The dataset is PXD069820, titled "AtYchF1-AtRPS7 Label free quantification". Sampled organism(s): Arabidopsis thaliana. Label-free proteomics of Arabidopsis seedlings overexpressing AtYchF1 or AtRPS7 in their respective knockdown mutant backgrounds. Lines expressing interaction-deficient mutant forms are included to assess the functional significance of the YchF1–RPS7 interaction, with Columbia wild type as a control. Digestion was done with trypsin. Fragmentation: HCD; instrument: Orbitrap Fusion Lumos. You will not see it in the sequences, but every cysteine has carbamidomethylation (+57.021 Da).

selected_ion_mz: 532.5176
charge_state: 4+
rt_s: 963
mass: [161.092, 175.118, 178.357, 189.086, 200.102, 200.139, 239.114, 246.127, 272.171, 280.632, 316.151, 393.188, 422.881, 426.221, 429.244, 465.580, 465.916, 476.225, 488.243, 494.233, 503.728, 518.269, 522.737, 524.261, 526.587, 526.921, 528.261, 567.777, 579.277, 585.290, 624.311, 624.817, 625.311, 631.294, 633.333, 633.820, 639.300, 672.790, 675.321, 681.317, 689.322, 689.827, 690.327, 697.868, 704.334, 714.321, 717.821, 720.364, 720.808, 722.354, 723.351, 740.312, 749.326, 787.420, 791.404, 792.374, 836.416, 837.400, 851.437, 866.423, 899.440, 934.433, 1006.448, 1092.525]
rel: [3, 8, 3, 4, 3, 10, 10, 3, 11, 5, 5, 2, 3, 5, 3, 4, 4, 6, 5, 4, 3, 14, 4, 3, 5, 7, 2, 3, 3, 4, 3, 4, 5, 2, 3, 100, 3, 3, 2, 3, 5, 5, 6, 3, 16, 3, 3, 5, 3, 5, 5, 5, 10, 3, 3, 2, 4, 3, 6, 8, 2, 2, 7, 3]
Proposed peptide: no peptide assigned
Measured neutral mass: 2126.041 Da